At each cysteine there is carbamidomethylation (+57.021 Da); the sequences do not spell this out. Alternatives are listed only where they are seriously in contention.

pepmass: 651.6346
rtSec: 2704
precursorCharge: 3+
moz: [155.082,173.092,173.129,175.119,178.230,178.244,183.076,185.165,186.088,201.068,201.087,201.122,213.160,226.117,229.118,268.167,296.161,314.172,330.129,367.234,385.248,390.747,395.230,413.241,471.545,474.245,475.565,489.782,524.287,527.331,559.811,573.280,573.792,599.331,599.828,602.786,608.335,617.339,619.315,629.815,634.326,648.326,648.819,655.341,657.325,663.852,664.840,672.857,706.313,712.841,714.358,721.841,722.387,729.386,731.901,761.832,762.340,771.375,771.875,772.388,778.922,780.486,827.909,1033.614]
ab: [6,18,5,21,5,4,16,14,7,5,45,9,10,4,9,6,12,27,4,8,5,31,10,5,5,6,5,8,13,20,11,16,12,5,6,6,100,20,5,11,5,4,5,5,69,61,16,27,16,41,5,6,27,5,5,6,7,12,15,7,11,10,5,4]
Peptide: EALVEPAS(+79.97)ES(+79.97)PRPALAR, near certain
PTMs: phosphorylation on S8 and phosphorylation on S10; Elemental formula: C77H131N23O32P2; Monoisotopic mass: 1951.8806 Da; Mass error: +0.7 ppm; Intensity explained: 42%; Bond coverage: 8 of 16; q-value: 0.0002; From protein: Na(+)/H(+) exchange regulatory cofactor NHE-RF1 (Nherf1, P70441)
What each peak is:
y12-H3PO4 2+	657.325
b2	201.087
y7 2+	390.747
b3	314.172
y1	175.119
y5	527.331
a2	173.092
y12 2+	706.313
y10-H3PO4 2+	573.280
b2-H2O	183.076
y14-H3PO4 2+ 13C	771.875
y14-H3PO4 2+	771.375
b3-H2O	296.161
b4-H2O	395.230
y7	780.486
y9-H3PO4 2+	489.782
y13-H2O 2+ 13C	762.340
y13-H2O 2+	761.832
y13-H3PO4 2+	721.841
y8 2+	474.245
a4	385.248
b4	413.241

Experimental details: The sample originates from Mus musculus. The sample: strain: C57; material: sensorimotor cortex homogenate; treatment: alpha-synuclein preformed fibrils; time: 3 months post-injection; extract: phosphopeptide enrichment (PolyMAC). Digestion enzyme: trypsin. Fragmentation: HCD; instrument: Orbitrap Fusion Lumos.